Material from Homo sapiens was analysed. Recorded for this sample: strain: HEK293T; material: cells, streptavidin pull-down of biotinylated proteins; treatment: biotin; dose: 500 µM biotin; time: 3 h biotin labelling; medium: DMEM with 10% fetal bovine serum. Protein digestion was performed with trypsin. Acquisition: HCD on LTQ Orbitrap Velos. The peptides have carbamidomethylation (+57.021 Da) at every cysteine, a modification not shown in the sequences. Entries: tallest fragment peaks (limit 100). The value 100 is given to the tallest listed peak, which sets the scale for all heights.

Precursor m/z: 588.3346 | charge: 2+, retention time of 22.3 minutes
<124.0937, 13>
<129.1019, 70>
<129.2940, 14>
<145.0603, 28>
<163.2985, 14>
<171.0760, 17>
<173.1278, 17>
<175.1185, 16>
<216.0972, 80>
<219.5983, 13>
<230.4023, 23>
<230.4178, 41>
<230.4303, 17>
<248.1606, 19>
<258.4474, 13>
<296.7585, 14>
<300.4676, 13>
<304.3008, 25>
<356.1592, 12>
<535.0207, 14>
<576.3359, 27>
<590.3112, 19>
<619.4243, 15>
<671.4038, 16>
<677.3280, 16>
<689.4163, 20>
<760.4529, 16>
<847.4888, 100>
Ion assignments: 248.16 is y(2) | 576.34 is y(5) | 689.42 is y(6) | 760.45 is y(7) | 847.49 is y(8) | 145.06 is b(2) | 216.10 is b(3) | 129.10 is y(1)-H2O | 671.40 is y(6)-H2O
Top candidate: SGAISAIKAETK
P(correct): 99%
Mods: none
Molecular formula: C50H90N14O18
Backbone bonds with an ion: 7 of 11
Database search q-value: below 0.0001
Protein: Negative elongation factor E (NELFE, P18615)
Protein's organism: Homo sapiens
Measured neutral mass: 1174.655 Da
Order taken from the database: S1-G2, K8-E10, T11-K12